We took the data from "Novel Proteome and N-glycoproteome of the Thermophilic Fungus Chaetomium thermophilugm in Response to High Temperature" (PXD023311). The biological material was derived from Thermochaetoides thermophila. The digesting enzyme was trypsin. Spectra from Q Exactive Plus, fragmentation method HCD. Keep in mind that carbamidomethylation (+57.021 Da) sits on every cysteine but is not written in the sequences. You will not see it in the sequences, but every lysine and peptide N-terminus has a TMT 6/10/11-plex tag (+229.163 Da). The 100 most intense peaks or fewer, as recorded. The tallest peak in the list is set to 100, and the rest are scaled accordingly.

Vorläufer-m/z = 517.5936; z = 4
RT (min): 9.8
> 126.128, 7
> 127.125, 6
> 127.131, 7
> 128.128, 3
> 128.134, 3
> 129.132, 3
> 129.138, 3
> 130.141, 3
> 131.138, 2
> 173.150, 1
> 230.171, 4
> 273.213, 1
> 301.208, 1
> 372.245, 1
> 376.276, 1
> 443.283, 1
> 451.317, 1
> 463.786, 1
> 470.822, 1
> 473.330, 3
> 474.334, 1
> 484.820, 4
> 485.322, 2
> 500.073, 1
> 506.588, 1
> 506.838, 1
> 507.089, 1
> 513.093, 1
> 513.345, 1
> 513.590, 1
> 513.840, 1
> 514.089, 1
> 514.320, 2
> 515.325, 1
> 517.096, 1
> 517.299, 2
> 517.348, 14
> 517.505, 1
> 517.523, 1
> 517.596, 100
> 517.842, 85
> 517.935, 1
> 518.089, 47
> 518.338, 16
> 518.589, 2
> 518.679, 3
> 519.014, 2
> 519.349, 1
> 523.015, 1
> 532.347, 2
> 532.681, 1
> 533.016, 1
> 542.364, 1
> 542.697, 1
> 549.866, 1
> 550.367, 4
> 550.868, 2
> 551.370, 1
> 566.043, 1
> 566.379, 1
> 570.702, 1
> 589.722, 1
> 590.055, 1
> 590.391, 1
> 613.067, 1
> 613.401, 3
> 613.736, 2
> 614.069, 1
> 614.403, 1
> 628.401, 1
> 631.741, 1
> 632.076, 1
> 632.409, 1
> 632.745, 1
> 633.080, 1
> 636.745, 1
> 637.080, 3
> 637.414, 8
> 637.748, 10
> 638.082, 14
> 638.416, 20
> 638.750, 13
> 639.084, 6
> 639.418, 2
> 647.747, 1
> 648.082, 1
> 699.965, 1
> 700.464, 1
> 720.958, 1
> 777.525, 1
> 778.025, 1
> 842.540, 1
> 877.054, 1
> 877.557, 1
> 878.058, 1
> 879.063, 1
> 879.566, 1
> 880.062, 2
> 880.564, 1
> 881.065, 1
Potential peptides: {"AAAAPKPTAKPK": "99%"}
PTMs: only the fixed ones | Formula: C84[13C]16H171N19[15N]4O22 | Error: +3.2 ppm | Explained intensity: 71% | Bond coverage: 8 of 11 | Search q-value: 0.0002 | Observed mass: 2066.345 Da
Annotated peaks: 126.13 tag reporter, 127.13 tag reporter, 127.13 tag reporter, 128.13 tag reporter, 128.13 tag reporter, 129.13 tag reporter, 129.14 tag reporter, 130.14 tag reporter, 131.14 tag reporter, 230.17 cleaved tag, 273.21 a1, 301.21 b1, 372.25 b2, 376.28 y1, 443.28 b3, 451.32 y4 2+, 473.33 y2, 474.33 y2 13C, 484.82 b6 2+, 485.32 b6 2+ 13C, 513.09 parent-H2O 4+, 513.35 parent-H2O 4+ 13C, 514.32 b4, 515.33 b4 13C, 517.60 parent 4+, 517.84 parent 4+ 13C, 518.09 parent 4+ 13C2, 518.34 parent 4+ 13C3, 532.35 b10 3+, 532.68 b10 3+ 13C, 533.02 b10 3+ 13C2, 542.36 y9 3+, 542.70 y9 3+ 13C, 550.37 y6 2+, 550.87 y6 2+ 13C, 551.37 y6 2+ 13C2, 566.04 y10 3+, 566.38 y10 3+ 13C, 589.72 y11 3+, 590.06 y11 3+ 13C, 590.39 y11 3+ 13C2, 777.53 y8 2+, 778.03 y8 2+ 13C